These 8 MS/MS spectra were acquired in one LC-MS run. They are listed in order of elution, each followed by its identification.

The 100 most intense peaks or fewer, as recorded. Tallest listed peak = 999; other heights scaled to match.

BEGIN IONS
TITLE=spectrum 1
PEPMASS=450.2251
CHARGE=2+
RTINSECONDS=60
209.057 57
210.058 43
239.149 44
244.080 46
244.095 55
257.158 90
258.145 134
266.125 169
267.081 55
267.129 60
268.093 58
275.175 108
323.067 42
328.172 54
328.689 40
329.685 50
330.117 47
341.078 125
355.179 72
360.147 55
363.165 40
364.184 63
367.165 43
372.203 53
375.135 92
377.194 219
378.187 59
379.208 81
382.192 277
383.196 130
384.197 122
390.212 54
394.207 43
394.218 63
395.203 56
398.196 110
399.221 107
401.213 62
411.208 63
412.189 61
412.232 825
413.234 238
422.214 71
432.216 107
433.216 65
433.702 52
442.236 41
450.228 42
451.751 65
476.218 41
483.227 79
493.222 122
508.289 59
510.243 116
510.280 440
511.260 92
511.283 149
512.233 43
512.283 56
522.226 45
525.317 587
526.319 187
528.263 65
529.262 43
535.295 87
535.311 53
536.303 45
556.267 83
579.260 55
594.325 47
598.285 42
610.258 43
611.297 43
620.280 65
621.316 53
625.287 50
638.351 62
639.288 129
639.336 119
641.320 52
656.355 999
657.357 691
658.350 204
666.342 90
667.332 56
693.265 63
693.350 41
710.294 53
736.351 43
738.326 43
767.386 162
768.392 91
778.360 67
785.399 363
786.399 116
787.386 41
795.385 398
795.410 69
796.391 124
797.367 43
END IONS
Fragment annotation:
275.175	y(2)+
412.232	y(3)+
525.317	y(4)+
656.355	y(5)+
328.689	y(5)++
785.399	y(6)+
244.095	b(2)+
375.135	b(3)+
625.287	b(5)+
258.145	y(2)-NH3+
394.218	y(3)-H2O+
395.203	y(3)-NH3+
508.289	y(4)-NH3+
639.336	y(5)-NH3+
767.386	y(6)-H2O+
450.228	parent++
379.208	internal IHQ
382.192	internal MIH
383.196	internal MIH isotope
413.234	y(3)+ isotope
526.319	y(4)+ isotope
657.357	y(5)+ isotope
768.392	y(6)-H2O+ isotope
786.399	y(6)+ isotope
Suggested sequence: NEMIHQK
Estimated confidence: secure
Other contenders: none
Elemental formula: C37H62N12O12S
Precursor mass error: +2.8 ppm
Share of listed intensity explained: 48%
Measured neutral mass: 898.436 Da

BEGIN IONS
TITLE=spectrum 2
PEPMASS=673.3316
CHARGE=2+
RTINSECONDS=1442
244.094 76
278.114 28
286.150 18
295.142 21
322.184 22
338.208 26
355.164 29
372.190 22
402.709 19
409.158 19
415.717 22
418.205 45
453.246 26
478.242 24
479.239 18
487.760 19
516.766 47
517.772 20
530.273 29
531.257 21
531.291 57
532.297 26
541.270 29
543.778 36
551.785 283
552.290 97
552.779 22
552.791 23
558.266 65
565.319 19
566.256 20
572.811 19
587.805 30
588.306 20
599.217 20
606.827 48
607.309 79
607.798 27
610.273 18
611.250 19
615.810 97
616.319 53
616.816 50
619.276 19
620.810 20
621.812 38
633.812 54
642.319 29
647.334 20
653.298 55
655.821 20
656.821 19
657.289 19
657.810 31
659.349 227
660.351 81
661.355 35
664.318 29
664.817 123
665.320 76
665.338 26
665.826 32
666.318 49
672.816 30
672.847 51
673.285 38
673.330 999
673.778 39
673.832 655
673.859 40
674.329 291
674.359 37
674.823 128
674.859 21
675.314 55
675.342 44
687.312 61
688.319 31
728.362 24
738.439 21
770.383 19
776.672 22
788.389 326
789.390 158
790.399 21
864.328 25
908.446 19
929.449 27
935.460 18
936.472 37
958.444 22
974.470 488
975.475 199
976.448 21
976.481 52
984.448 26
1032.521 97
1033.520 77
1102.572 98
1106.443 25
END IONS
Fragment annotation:
418.205	y(3)+
531.291	y(4)+
659.349	y(5)+
788.389	y(6)+
974.470	y(7)+
1102.572	y(8)+
551.785	y(8)++
615.810	y(9)++
244.094	b(2)+
372.190	b(3)+
558.266	b(4)+
687.312	b(5)+
642.319	y(5)-NH3+
770.383	y(6)-H2O+
607.309	y(9)-NH3++
355.164	b(3)-NH3+
530.273	a(4)+
664.318	parent-H2O++
664.817	parent-NH3++
673.330	parent++
532.297	y(4)+ isotope
552.290	y(8)++ isotope
552.791	y(8)++ 2nd isotope
660.351	y(5)+ isotope
661.355	y(5)+ 2nd isotope
665.320	parent-NH3++ isotope
665.826	parent-NH3++ 2nd isotope
673.832	parent++ isotope
674.329	parent++ 2nd isotope
688.319	b(5)+ isotope
789.390	y(6)+ isotope
790.399	y(6)+ 2nd isotope
975.475	y(7)+ isotope
976.481	y(7)+ 2nd isotope
Suggested sequence: DQKWEQIQDR
Estimated confidence: secure
Other contenders: none
Elemental formula: C57H88N18O20
Precursor mass error: +4.8 ppm
Share of listed intensity explained: 70%
Measured neutral mass: 1344.649 Da

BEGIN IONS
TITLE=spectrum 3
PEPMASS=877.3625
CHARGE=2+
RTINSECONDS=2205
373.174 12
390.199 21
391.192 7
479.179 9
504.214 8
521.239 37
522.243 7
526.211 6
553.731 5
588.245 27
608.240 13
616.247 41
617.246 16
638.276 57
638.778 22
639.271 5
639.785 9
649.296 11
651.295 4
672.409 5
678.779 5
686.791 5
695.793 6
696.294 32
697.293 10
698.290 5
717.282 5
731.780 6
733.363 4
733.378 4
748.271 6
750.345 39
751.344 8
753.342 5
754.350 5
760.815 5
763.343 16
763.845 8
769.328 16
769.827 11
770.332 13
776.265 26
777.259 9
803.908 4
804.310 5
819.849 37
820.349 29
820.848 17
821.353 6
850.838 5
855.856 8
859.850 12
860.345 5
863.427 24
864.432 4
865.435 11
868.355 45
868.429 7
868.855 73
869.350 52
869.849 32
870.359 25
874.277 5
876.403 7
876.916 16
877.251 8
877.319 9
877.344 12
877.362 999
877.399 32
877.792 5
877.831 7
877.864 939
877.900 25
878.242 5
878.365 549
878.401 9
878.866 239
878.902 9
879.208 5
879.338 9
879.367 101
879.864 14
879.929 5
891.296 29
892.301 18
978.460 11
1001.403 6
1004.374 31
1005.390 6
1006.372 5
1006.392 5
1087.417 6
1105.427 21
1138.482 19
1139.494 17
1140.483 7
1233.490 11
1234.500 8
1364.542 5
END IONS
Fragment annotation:
390.199	y(3)+
521.239	y(4)+
649.296	y(5)+
750.345	y(6)+
863.427	y(7)+
978.460	y(8)+
1138.482	y(9)+
638.276	y(10)++
695.793	y(11)++
769.328	y(12)++
819.849	y(13)++
479.179	b(4)+
616.247	b(5)+
776.265	b(6)+
891.296	b(7)+
1004.374	b(8)+
1105.427	b(9)+
1233.490	b(10)+
1364.542	b(11)+
804.310	b(13)++
373.174	y(3)-NH3+
504.214	y(4)-NH3+
686.791	y(11)-H2O++
760.815	y(12)-NH3++
1087.417	b(9)-H2O+
608.240	b(10)-H2O++
588.245	a(5)+
748.271	a(6)+
868.355	parent-H2O++
868.855	parent-NH3++
877.362	parent++
526.211	internal HC[Carbamidomethyl]DI
522.243	y(4)+ isotope
617.246	b(5)+ isotope
638.778	y(10)++ isotope
751.344	y(6)+ isotope
769.827	y(12)++ isotope
770.332	y(12)++ 2nd isotope
820.349	y(13)++ isotope
820.848	y(13)++ 2nd isotope
821.353	y(13)++ 3rd isotope
864.432	y(7)+ isotope
869.350	parent-NH3++ isotope
869.849	parent-NH3++ 2nd isotope
892.301	b(7)+ isotope
1139.494	y(9)+ isotope
1234.500	b(10)+ isotope
Suggested sequence: DTFDHC[Carbamidomethyl]DITQMNEK
Estimated confidence: secure
Other contenders: none
Elemental formula: C71H108N20O28S2
Precursor mass error: +1.2 ppm
Share of listed intensity explained: 46%
Measured neutral mass: 1752.710 Da

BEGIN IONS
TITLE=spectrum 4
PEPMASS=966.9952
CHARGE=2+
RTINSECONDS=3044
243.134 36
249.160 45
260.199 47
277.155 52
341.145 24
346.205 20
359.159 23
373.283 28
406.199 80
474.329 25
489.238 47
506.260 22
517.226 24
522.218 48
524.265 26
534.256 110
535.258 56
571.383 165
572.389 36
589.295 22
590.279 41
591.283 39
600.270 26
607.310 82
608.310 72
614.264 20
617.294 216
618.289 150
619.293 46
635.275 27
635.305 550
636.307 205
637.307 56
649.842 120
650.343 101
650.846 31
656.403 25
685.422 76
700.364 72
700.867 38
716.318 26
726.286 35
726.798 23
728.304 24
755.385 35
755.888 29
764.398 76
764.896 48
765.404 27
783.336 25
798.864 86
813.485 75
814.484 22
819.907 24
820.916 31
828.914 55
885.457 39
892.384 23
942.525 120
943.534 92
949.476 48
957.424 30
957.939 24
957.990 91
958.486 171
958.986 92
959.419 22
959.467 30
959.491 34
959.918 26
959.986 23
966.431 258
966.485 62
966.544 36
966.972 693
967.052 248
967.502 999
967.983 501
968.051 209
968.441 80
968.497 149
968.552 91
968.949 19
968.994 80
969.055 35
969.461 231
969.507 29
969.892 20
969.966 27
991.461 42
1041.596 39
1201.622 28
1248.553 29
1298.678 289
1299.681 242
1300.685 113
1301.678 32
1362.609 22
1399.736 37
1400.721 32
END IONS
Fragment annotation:
260.199	y(2)+
373.283	y(3)+
474.329	y(4)+
571.383	y(5)+
685.422	y(6)+
813.485	y(7)+
942.525	y(8)+
1041.596	y(9)+
1201.622	y(10)+
1298.678	y(11)+
649.842	y(11)++
1399.736	y(12)+
700.364	y(12)++
764.398	y(13)++
828.914	y(14)++
885.457	y(15)++
277.155	b(2)+
406.199	b(3)+
534.256	b(4)+
635.305	b(5)+
892.384	b(7)+
991.461	b(8)+
1248.553	b(10)+
1362.609	b(11)+
755.385	y(13)-H2O++
819.907	y(14)-H2O++
517.226	b(4)-NH3+
617.294	b(5)-H2O+
249.160	a(2)+
506.260	a(4)+
607.310	a(5)+
957.990	parent-H2O++
958.486	parent-NH3++
243.134	internal LE
341.145	internal EQT-H2O
359.159	internal EQT
614.264	internal PC[Carbamidomethyl]VEQ
728.304	internal PC[Carbamidomethyl]VEQN
535.258	b(4)+ isotope
572.389	y(5)+ isotope
636.307	b(5)+ isotope
637.307	b(5)+ 2nd isotope
650.343	y(11)++ isotope
650.846	y(11)++ 2nd isotope
700.867	y(12)++ isotope
755.888	y(13)-H2O++ isotope
764.896	y(13)++ isotope
765.404	y(13)++ 2nd isotope
814.484	y(7)+ isotope
943.534	y(8)+ isotope
958.986	parent-NH3++ isotope
959.491	parent-NH3++ 2nd isotope
959.986	parent-NH3++ 3rd isotope
1299.681	y(11)+ isotope
1300.685	y(11)+ 2nd isotope
1301.678	y(11)+ 3rd isotope
Suggested sequence: YLEQTPC[Carbamidomethyl]VEQNPTIIK
Estimated confidence: secure
Other contenders: none
Elemental formula: C85H137N21O28S
Precursor mass error: +5.0 ppm
Share of listed intensity explained: 47%
Measured neutral mass: 1931.976 Da

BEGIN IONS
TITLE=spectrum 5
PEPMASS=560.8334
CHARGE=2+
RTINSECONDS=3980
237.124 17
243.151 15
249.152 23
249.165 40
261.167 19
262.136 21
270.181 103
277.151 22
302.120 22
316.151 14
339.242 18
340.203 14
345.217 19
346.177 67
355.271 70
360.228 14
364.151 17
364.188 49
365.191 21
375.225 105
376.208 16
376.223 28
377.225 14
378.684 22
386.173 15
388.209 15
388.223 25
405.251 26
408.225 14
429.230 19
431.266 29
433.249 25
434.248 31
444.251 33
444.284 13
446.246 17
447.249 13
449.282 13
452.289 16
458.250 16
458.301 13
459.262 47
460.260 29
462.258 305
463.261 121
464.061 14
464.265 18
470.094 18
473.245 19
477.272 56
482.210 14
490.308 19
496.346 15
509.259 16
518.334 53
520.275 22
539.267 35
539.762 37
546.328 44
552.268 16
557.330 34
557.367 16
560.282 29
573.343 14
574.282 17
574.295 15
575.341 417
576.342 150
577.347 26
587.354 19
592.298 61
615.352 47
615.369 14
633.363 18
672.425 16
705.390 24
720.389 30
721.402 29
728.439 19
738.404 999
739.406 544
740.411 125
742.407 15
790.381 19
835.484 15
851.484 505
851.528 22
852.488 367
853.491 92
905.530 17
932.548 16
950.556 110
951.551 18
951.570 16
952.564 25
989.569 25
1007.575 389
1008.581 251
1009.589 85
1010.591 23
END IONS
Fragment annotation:
262.136	y(2)+
375.225	y(3)+
462.258	y(4)+
575.341	y(5)+
738.404	y(6)+
851.484	y(7)+
950.556	y(8)+
1007.575	y(9)+
270.181	b(3)+
546.328	b(5)+
444.251	y(4)-H2O+
557.330	y(5)-H2O+
720.389	y(6)-H2O+
932.548	y(8)-H2O+
989.569	y(9)-H2O+
728.439	b(7)-H2O+
518.334	a(5)+
316.151	internal SLD
346.177	internal YLS-H2O
364.188	internal YLS
376.223	internal VIY
477.272	internal IYLS
365.191	internal YLS isotope
377.225	internal VIY isotope
463.261	y(4)+ isotope
464.265	y(4)+ 2nd isotope
576.342	y(5)+ isotope
577.347	y(5)+ 2nd isotope
739.406	y(6)+ isotope
740.411	y(6)+ 2nd isotope
852.488	y(7)+ isotope
853.491	y(7)+ 2nd isotope
1008.581	y(9)+ isotope
1009.589	y(9)+ 2nd isotope
1010.591	y(9)+ 3rd isotope
Suggested sequence: LGVIYLSLDK
Estimated confidence: secure
Other contenders: none
Elemental formula: C53H89N11O15
Precursor mass error: -1.5 ppm
Share of listed intensity explained: 79%
Measured neutral mass: 1119.652 Da

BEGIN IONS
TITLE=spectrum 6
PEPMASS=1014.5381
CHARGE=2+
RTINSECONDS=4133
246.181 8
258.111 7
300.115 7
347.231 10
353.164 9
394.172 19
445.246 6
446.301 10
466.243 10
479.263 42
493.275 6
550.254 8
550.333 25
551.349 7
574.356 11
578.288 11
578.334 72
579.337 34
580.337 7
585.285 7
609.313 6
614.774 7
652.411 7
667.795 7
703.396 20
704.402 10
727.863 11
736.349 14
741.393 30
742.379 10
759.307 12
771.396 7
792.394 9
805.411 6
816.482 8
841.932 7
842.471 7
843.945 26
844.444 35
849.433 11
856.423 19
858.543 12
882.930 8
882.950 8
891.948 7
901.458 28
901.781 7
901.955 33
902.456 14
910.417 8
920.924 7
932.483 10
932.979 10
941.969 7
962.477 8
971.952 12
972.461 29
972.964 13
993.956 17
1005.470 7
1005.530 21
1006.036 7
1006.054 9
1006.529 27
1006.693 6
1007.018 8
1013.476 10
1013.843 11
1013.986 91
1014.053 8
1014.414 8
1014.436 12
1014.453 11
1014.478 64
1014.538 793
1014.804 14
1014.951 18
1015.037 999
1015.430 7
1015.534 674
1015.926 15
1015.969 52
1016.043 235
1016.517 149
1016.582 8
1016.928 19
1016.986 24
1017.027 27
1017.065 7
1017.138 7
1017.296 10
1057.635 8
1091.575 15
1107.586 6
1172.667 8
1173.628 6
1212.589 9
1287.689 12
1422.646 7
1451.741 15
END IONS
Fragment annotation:
246.181	y(2)+
347.231	y(3)+
446.301	y(4)+
574.356	y(5)+
703.396	y(6)+
816.482	y(7)+
1057.635	y(9)+
1172.667	y(10)+
1287.689	y(11)+
843.945	y(14)++
901.458	y(15)++
479.263	b(4)+
578.334	b(5)+
741.393	b(6)+
856.423	b(7)+
550.254	b(9)++
1212.589	b(10)+
727.863	b(12)++
891.948	b(15)++
882.950	b(15)-H2O++
932.483	b(16)-H2O++
550.333	a(5)+
1005.530	parent-H2O++
1014.538	parent++
579.337	b(5)+ isotope
580.337	b(5)+ 2nd isotope
704.402	y(6)+ isotope
844.444	y(14)++ isotope
901.955	y(15)++ isotope
902.456	y(15)++ 2nd isotope
932.979	b(16)-H2O++ isotope
1006.036	parent-H2O++ isotope
1015.037	parent++ isotope
1015.534	parent++ 2nd isotope
1016.043	parent++ 3rd isotope
Suggested sequence: LIDHVYDDQLLEQVTVK
Estimated confidence: secure
Other contenders: none
Elemental formula: C91H146N22O30
Precursor mass error: +2.0 ppm
Share of listed intensity explained: 76%
Measured neutral mass: 2027.062 Da

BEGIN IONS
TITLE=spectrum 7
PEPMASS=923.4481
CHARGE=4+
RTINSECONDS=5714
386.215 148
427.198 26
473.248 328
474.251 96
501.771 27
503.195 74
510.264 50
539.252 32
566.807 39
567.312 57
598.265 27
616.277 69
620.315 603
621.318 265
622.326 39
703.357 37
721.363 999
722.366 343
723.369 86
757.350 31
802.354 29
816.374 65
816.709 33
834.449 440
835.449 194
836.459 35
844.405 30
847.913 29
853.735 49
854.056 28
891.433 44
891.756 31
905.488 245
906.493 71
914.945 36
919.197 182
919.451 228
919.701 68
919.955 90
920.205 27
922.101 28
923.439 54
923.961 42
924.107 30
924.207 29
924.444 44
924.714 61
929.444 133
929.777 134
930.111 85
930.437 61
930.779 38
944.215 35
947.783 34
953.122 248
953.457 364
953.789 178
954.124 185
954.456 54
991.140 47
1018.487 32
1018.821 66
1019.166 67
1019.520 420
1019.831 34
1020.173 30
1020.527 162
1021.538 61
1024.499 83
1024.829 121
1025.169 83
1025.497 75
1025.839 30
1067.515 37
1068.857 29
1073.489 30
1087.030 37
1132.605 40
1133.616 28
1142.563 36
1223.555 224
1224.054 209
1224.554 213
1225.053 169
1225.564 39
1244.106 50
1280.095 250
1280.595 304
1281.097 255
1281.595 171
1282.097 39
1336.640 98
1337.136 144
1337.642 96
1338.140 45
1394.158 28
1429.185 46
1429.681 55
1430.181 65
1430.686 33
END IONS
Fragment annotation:
386.215	y(3)+
473.248	y(4)+
620.315	y(5)+
721.363	y(6)+
834.449	y(7)+
905.488	y(8)+
1019.520	y(9)+
510.264	y(9)++
1132.605	y(10)+
566.807	y(10)++
503.195	b(5)+
616.277	b(6)+
802.354	b(7)+
847.913	b(15)++
929.444	b(16)++
1223.555	b(22)++
1280.095	b(23)++
853.735	b(23)+++
1336.640	b(24)++
891.433	b(24)+++
1429.185	b(26)++
953.122	b(26)+++
1024.499	b(28)+++
703.357	y(6)-H2O+
598.265	b(6)-H2O+
919.197	parent-NH3++++
474.251	y(4)+ isotope
621.318	y(5)+ isotope
622.326	y(5)+ 2nd isotope
722.366	y(6)+ isotope
723.369	y(6)+ 2nd isotope
835.449	y(7)+ isotope
836.459	y(7)+ 2nd isotope
906.493	y(8)+ isotope
919.451	parent-NH3++++ isotope
919.701	parent-NH3++++ 2nd isotope
919.955	parent-NH3++++ 3rd isotope
953.457	b(26)+++ isotope
953.789	b(26)+++ 2nd isotope
954.124	b(26)+++ 3rd isotope
1020.527	y(9)+ isotope
1021.538	y(9)+ 2nd isotope
1024.829	b(28)+++ isotope
1025.169	b(28)+++ 2nd isotope
1025.497	b(28)+++ 3rd isotope
1133.616	y(10)+ isotope
1224.054	b(22)++ isotope
1224.554	b(22)++ 2nd isotope
1225.053	b(22)++ 3rd isotope
1280.595	b(23)++ isotope
1281.097	b(23)++ 2nd isotope
1281.595	b(23)++ 3rd isotope
1337.136	b(24)++ isotope
1337.642	b(24)++ 2nd isotope
1338.140	b(24)++ 3rd isotope
1429.681	b(26)++ isotope
1430.181	b(26)++ 2nd isotope
1430.686	b(26)++ 3rd isotope
Suggested sequence: DGQAMLWDLNDGKHLYTLDSGDIINALTFSPNR
Estimated confidence: probable
Other contenders: none
Elemental formula: C162H248N44O53S
Precursor mass error: -4.1 ppm
Share of listed intensity explained: 84%
Measured neutral mass: 3689.763 Da

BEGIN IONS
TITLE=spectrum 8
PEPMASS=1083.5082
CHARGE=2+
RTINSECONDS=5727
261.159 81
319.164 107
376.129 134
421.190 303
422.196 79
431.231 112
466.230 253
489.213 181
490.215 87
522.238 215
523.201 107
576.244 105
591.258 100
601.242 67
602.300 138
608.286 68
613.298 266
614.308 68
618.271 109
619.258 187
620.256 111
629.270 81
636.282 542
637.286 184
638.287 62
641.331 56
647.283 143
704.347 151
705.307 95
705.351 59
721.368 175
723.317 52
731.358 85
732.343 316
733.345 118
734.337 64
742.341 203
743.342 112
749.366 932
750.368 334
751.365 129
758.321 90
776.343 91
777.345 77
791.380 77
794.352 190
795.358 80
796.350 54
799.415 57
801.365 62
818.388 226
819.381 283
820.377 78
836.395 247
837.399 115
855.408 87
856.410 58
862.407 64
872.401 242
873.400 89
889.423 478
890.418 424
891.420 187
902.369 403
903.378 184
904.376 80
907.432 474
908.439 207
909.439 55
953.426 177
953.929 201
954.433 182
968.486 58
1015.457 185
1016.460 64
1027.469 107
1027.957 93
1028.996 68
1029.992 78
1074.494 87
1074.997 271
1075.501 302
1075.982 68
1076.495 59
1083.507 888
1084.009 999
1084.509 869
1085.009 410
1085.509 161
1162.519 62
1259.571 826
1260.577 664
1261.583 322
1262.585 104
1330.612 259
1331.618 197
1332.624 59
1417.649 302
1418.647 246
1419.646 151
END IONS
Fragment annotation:
319.164	y(3)+
466.230	y(4)+
613.298	y(5)+
742.341	y(6)+
902.369	y(7)+
1015.457	y(8)+
1162.519	y(9)+
1259.571	y(10)+
1330.612	y(11)+
1417.649	y(12)+
953.426	y(16)++
261.159	b(2)+
421.190	b(3)+
522.238	b(4)+
636.282	b(5)+
749.366	b(6)+
836.395	b(7)+
907.432	b(8)+
618.271	b(5)-H2O+
619.258	b(5)-NH3+
731.358	b(6)-H2O+
732.343	b(6)-NH3+
818.388	b(7)-H2O+
819.381	b(7)-NH3+
889.423	b(8)-H2O+
608.286	a(5)+
721.368	a(6)+
1074.494	parent-H2O++
1074.997	parent-NH3++
1083.507	parent++
376.129	internal C[Carbamidomethyl]TN
489.213	internal C[Carbamidomethyl]TNL
647.283	internal PFIC[Carbamidomethyl]E
794.352	internal PFIC[Carbamidomethyl]EF
422.196	b(3)+ isotope
490.215	internal C[Carbamidomethyl]TNL isotope
620.256	b(5)-NH3+ isotope
637.286	b(5)+ isotope
638.287	b(5)+ 2nd isotope
733.345	b(6)-NH3+ isotope
743.342	y(6)+ isotope
750.368	b(6)+ isotope
751.365	b(6)+ 2nd isotope
795.358	internal PFIC[Carbamidomethyl]EF isotope
820.377	b(7)-NH3+ isotope
837.399	b(7)+ isotope
903.378	y(7)+ isotope
904.376	y(7)+ 2nd isotope
908.439	b(8)+ isotope
909.439	b(8)+ 2nd isotope
953.929	y(16)++ isotope
954.433	y(16)++ 2nd isotope
1016.460	y(8)+ isotope
1075.501	parent-NH3++ isotope
1084.009	parent++ isotope
1084.509	parent++ 2nd isotope
1085.009	parent++ 3rd isotope
1260.577	y(10)+ isotope
1261.583	y(10)+ 2nd isotope
1262.585	y(10)+ 3rd isotope
1331.618	y(11)+ isotope
1332.624	y(11)+ 2nd isotope
1418.647	y(12)+ isotope
1419.646	y(12)+ 2nd isotope
Suggested sequence: IFC[Carbamidomethyl]TNLSAPFIC[Carbamidomethyl]EFFGDK
Estimated confidence: secure
Other contenders: none
Elemental formula: C100H144N22O28S2
Precursor mass error: +2.6 ppm
Share of listed intensity explained: 82%
Measured neutral mass: 2165.002 Da

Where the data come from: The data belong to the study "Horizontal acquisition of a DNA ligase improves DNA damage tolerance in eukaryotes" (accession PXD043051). The sample derives from Adineta vaga. Recorded for this sample: material: whole animal soluble protein extract. For digestion, trypsin was used. What were the spectra measured on? timsTOF Pro.